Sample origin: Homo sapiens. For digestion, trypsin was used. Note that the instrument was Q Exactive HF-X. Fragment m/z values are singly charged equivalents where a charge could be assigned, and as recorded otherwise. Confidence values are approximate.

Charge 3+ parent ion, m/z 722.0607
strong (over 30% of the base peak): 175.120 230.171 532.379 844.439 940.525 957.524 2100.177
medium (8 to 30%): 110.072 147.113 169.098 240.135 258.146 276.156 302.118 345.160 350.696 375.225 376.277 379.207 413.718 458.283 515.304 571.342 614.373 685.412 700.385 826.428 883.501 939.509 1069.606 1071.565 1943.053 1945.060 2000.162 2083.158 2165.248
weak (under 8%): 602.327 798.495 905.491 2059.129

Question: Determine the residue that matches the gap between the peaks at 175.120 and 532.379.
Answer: Here the gap is 357.259, a match for lysine (K) with a TMT 6/10/11-plex tag with its residue mass of 357.258.

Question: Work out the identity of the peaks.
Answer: y1 +R at 175.120 | y2 +K[TMT6plex] at 532.379 | y5 +EED at 905.491 | b1 +[TMT6plex]-K[Succinyl] at 458.283 | b2 +G at 515.304 | b3 +V at 614.373 | b4 +A at 685.412 | b5 +I at 798.495 | tag ion at 230.171

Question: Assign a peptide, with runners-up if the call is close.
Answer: {"[TMT6plex]-K[Succinyl]GVAINM[Oxidation]VTEEDK[TMT6plex]R": 0.90}

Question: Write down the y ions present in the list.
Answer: y1, y2 and y5.

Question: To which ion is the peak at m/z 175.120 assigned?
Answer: m/z 175.120: y1, the last residue (R), charge 1+.

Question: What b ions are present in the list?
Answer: b1, b2, b3, b4 and b5.